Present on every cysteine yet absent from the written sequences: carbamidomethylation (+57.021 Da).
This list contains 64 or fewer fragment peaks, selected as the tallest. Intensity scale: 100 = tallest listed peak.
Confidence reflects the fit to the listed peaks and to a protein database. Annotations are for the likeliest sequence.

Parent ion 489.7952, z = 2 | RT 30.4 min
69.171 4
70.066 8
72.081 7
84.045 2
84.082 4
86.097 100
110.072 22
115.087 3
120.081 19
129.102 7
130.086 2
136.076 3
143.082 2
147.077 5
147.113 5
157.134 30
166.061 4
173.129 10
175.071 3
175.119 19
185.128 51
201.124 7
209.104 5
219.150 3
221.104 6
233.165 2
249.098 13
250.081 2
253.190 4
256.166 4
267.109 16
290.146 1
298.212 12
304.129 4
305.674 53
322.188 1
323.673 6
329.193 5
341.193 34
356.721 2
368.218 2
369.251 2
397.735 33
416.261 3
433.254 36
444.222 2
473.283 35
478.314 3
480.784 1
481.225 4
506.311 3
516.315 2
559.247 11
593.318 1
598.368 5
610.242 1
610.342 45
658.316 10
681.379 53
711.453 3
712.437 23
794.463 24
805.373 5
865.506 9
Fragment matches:
  175.119 y1
  416.261 y3
  473.283 y4
  610.342 y5
  305.674 y5(2+)
  681.379 y6
  341.193 y6(2+)
  794.463 y7
  397.735 y7(2+)
  865.506 y8
  433.254 y8(2+)
  185.128 b2
  298.212 b3
  369.251 b4
  506.311 b5
  593.318 y5-NH3
  157.134 a2
  478.314 a5
  209.104 int(AH)
  256.166 int(AIA)
  322.188 int(IAH)
  84.045 imm Q-NH3
  86.097 imm L/I
  110.072 imm H
Suggested sequence: IAIAHGQLR, probability 99%
Chemical formula: C43H75N15O11; Calculated mass: 977.5770 Da; Cleavages seen: 7 of 8; Neutral mass: 977.576 Da

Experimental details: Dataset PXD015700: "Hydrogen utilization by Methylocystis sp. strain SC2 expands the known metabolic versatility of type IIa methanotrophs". Origin (species): Methylocystis hydrogenophila. The sample: strain: SC2; material: cells. Protease used: trypsin. Acquired on Q Exactive.